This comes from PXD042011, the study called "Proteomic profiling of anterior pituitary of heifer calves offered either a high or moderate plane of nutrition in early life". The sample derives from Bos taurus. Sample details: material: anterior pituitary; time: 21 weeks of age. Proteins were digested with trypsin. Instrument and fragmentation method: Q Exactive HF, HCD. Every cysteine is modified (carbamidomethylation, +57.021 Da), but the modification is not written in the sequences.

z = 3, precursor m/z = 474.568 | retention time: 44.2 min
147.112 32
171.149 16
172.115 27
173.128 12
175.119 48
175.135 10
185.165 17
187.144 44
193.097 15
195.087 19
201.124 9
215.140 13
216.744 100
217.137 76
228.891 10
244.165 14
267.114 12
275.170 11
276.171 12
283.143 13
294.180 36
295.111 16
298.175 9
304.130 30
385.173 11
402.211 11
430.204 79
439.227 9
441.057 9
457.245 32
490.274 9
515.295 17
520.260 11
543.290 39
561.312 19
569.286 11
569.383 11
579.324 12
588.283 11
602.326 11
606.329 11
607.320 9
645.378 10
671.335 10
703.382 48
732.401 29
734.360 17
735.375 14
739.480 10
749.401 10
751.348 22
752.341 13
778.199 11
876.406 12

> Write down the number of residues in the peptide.
11 residues.

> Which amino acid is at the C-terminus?
That is lysine (K).

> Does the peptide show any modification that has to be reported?
None.

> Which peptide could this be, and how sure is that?
1. SRGEIQYMYFK (very strong)

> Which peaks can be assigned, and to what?
430.204 b4, 543.290 b5, 294.180 y2, 457.245 y3, 147.112 y1, 751.348 y5, 515.295 a5, 276.171 y2-H2O, 588.283 y4, 402.211 a4

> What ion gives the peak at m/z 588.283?
m/z: 588.283 | Ion: y4 | Description: the last 4 residues (MYFK), charge 1+

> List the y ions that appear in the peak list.
y1, y2, y3, y4 and y5.

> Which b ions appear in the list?
b4 and b5.

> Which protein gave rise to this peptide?
Ubiquitin carboxyl-terminal hydrolase 47 (USP47, A0A3Q1NK97), residues 1025 to 1035; it is shared, with other genes numbering 1.